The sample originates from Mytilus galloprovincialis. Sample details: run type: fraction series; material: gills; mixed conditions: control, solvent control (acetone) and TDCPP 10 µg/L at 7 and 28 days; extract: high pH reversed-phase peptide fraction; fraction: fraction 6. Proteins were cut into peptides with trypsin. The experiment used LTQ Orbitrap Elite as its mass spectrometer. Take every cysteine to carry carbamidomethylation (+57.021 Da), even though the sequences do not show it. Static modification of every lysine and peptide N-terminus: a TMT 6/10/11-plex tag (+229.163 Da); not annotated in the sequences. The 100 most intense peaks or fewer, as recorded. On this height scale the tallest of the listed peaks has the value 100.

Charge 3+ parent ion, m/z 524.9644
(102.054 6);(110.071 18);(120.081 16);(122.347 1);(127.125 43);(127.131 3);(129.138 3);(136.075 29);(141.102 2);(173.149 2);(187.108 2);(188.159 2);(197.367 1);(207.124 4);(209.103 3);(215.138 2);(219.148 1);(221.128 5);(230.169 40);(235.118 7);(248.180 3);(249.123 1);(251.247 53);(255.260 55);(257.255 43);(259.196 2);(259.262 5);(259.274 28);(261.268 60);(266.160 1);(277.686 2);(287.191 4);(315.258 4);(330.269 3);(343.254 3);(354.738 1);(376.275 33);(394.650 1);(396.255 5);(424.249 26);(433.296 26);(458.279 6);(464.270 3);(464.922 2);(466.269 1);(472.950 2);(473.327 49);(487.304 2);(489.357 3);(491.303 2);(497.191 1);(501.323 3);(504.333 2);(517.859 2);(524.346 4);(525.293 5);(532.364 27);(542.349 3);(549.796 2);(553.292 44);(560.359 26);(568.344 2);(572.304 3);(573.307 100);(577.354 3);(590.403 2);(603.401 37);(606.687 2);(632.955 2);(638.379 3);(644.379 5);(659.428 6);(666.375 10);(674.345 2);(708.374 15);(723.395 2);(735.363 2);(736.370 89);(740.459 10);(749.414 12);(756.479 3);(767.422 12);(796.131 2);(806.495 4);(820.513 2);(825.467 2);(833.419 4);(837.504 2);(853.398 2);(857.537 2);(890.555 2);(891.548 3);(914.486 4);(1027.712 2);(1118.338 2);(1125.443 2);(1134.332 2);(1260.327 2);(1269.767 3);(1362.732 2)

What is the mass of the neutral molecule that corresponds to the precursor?
1571.871 Da, obtained as 3 × (m/z − 1.00728).

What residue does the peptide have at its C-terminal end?
K (lysine).

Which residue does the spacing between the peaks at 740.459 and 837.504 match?
A residue mass of 97.053, that of proline (P), matches the observed gap of 97.045.

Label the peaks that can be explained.
- y(1) +K, 376.275
- y(2) +G, 433.296
- y(3) +V, 532.364
- y(4) +A, 603.401
- y(5) +H, 740.459
- y(6) +P, 837.504
- b(1) +I, 343.254
- b(2) +D, 458.279
- b(3) +D, 573.307
- b(4) +Y, 736.370
- b(5) +P, 833.419
- y(8)-NH3²⁺, 549.796
- a(1), 315.258
- a(4), 708.374
- imm. H, 110.071
- imm. Y, 136.075
- cleaved tag, 230.169
- reporter ion, 127.125
- reporter ion, 127.131
- reporter ion, 129.138

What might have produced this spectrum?
IDDYPHAVGK (confident)
Likely also present: GHEITFVSPK, charge 3, m/z 524.98; its peaks: b(2) 424.249, y(2) 473.327, b(3) 553.292, y(3) 560.359, y(4) 659.428, b(4) 666.375, b(5) 767.422, y(5) 806.495, b(6) 914.486